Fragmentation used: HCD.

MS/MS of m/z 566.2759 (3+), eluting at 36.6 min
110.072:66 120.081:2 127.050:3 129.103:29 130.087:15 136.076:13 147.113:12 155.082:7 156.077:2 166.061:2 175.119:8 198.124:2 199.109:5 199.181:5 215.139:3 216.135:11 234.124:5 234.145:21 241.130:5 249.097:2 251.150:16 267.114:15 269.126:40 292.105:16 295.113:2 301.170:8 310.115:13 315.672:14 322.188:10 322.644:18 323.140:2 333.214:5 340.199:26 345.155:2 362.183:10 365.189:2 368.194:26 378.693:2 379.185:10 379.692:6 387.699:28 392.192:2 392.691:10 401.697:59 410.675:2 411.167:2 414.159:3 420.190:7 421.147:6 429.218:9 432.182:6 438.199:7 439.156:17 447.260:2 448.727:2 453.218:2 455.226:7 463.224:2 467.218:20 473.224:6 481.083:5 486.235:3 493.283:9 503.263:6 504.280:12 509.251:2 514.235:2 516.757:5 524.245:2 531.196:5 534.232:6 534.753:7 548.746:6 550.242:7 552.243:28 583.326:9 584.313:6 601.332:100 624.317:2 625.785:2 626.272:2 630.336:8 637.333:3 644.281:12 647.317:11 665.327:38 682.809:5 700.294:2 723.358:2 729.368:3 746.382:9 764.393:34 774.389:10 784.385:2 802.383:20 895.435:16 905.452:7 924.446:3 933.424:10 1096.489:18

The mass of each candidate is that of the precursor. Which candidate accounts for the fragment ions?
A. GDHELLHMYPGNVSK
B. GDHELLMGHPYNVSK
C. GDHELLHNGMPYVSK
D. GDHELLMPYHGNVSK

A, that is, GDHELLHMYPGNVSK.

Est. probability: 99%
Explained peaks: 110.072 [imm(H)]; 129.103 [y1-H2O]; 130.087 [y1-NH3]; 136.076 [imm(Y)]; 147.113 [y1]; 155.082 [int PG]; 216.135 [y2-H2O]; 234.145 [y2]; 251.150 [int LH]; 267.114 [int MY-CO]; 269.126 [int PGN]; 292.105 [b3-H2O]; 295.113 [int MY]; 301.170 [y6^2]; 310.115 [b3]; 333.214 [y3]; 368.194 [int PGNV]; 392.691 [b7-H2O^2]; 401.697 [b7^2]; 421.147 [b4-H2O]; 439.156 [b4]; 447.260 [y4]; 455.226 [int PGNVS]; 467.218 [b8^2]; 504.280 [y5]; 516.757 [y9^2]; 524.245 [a5]; 534.232 [b5-H2O]; 548.746 [b9^2]; 552.243 [b5]; 583.326 [y6-H2O]; 601.332 [y6]; 625.785 [b11^2]; 637.333 [a6]; 647.317 [b6-H2O]; 665.327 [b6]; 682.809 [b12^2]; 746.382 [y7-H2O]; 764.393 [y7]; 774.389 [a7]; 802.383 [b7]; 895.435 [y8]; 933.424 [b8]; 1096.489 [b9]